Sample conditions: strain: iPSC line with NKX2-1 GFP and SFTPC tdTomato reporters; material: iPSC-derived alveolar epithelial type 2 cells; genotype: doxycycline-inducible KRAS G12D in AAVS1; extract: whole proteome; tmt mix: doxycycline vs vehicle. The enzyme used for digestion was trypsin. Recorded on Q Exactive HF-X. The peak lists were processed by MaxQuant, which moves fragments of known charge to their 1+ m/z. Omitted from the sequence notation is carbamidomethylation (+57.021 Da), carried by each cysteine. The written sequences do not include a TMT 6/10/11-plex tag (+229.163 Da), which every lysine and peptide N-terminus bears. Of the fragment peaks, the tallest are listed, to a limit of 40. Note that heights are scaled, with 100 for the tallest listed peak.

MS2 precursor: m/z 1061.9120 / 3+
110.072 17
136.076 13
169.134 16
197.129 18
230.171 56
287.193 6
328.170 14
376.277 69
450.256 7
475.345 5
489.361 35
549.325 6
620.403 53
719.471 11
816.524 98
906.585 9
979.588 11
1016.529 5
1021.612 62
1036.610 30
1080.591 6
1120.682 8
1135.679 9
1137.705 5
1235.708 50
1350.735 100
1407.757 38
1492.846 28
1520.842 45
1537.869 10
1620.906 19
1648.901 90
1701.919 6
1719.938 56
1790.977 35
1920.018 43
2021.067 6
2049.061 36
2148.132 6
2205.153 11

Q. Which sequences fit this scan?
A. GYVKDVDDGLQAAEEVGYPVMIK
Confidence: 99%

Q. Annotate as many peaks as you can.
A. {"136.076": "immonium Y", "169.134": "internal PV-28", "197.129": "internal PV", "230.171": "tag ion", "287.193": "b1", "328.170": "internal PVM", "376.277": "y1", "450.256": "b2", "489.361": "y2", "549.325": "b3", "620.403": "y3", "719.471": "y4", "816.524": "y5", "906.585": "b4", "979.588": "y6", "1016.529": "b15-17(2+)", "1021.612": "b5", "1036.610": "y7", "1120.682": "b6", "1135.679": "y8", "1235.708": "b7", "1350.735": "b8", "1407.757": "b9", "1492.846": "a10", "1520.842": "b10", "1620.906": "a11", "1648.901": "b11", "1701.919": "b12-18", "1719.938": "b12", "1790.977": "b13", "1920.018": "b14", "2021.067": "a15", "2049.061": "b15", "2148.132": "b16", "2205.153": "b17"}

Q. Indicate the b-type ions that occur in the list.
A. b1, b2, b3, b4, b5, b6, b7, b8, b9, b10, b11, b12, b13, b14, b15, b16 and b17.